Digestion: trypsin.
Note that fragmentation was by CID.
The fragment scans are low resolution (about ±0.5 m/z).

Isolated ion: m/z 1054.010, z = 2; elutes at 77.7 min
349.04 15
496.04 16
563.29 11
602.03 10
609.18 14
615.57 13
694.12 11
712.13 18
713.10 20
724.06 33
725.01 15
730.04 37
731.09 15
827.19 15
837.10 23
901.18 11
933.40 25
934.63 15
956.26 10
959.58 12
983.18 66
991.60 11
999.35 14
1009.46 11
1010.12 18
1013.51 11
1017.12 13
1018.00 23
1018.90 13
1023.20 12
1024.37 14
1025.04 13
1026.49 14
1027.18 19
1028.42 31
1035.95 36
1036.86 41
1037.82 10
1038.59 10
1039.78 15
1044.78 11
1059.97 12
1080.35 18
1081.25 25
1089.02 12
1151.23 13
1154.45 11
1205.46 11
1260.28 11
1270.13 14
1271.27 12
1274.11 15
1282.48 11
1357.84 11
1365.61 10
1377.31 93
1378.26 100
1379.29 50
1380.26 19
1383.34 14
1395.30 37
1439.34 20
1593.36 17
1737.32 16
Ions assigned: 349.04 = y3, 496.04 = y4 or b6-H2O, 609.18 = y5, 712.13 = b8-H2O, 713.10 = b8-NH3, 724.06 = y6, 725.01 = y6 isotope, 730.04 = b8, 731.09 = b8 isotope, 827.19 = b9, 837.10 = y7, 933.40 = y17^2+, 956.26 = b10, 983.18 = y18^2+, 1010.12 = b11-NH3, 1023.20 = y8, 1027.18 = b11, 1044.78 = parent-H2O^2+, 1080.35 = y9, 1151.23 = y10, 1270.13 = b13, 1271.27 = b13 isotope, 1377.31 = y12, 1378.26 = y12 isotope, 1383.34 = b14, 1593.36 = y14 or b16-H2O, 1737.32 = y16
Ranked matches:
  AAVQGSSEPEAGWLDLFSSR, probability 99%
Molecular formula: C92H139N25O32; Monoisotopic mass: 2106.0018 Da; Explained intensity: 52%; Bonds covered: 12 of 19; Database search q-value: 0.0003; Order not shown by the fragments: G5-E8, L16-F17, S18-R20